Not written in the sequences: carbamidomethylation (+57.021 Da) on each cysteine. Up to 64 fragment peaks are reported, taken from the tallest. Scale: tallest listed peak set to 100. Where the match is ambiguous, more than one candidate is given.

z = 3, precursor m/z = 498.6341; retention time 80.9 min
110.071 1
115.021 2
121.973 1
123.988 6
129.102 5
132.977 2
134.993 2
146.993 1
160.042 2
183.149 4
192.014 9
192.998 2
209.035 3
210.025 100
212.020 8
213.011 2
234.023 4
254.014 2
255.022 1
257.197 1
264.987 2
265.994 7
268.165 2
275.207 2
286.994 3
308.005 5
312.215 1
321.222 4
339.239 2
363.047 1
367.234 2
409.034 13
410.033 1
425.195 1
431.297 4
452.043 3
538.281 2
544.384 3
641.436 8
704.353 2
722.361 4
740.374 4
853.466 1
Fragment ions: 275.21 = y2+, 431.30 = y4+, 544.38 = y5+, 641.44 = y6+, 321.22 = y6++, 425.20 = b4+, 538.28 = b5+, 740.37 = b7+, 853.47 = b8+, 257.20 = y2-H2O+, 722.36 = b7-H2O+, 129.10 = a2+, 110.07 = immonium H
Peptide call: VGMHITTIPIGVKK
Confidence: 0.99
Modifications: none
Molecular formula: C68H120N18O17S
Calculated monoisotopic mass: 1492.8800 Da
Neutral mass: 1492.880 Da

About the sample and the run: Species in the dataset: Leishmania tarentolae and Trypanosoma cruzi cruzi. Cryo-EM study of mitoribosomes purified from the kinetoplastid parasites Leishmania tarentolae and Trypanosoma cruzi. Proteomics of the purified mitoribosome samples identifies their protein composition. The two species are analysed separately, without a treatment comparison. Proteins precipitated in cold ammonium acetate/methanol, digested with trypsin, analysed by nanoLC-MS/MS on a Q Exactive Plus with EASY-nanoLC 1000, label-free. Digestion of the proteins employed trypsin.